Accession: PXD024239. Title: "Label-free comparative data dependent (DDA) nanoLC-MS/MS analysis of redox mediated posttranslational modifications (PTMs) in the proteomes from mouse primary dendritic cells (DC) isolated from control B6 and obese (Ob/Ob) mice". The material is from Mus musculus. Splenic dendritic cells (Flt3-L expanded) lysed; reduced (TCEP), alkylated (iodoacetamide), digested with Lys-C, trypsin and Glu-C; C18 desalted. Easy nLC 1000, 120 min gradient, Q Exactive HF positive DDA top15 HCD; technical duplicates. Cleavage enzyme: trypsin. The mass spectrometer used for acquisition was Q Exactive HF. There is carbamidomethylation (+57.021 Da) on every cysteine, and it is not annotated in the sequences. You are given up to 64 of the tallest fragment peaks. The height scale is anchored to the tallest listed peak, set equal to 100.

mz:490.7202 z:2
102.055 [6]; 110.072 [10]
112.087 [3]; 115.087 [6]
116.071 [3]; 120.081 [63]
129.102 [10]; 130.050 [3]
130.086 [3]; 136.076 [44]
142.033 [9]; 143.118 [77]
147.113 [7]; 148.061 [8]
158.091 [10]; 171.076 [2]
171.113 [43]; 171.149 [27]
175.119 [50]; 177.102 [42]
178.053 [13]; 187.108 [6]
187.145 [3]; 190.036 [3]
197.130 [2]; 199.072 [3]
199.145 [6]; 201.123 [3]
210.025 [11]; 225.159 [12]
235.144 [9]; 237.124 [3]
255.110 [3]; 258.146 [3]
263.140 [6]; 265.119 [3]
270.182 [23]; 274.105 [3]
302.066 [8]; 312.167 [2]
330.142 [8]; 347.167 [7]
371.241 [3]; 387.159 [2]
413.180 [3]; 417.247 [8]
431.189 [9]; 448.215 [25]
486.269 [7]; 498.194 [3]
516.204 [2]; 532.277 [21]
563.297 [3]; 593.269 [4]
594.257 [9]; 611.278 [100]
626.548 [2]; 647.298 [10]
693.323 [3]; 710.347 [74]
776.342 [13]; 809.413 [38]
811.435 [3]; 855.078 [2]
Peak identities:
mz,ion
148.061,y1 +E
417.247,y3 +RI
532.277,y4 +D
647.298,y5 +D
776.342,y6 +E
130.050,y1-H2O
177.102,a2
102.055,immonium E
112.087,immonium R-NH3
120.081,immonium F
Best hit: GFEDDRIE
Certainty: leaning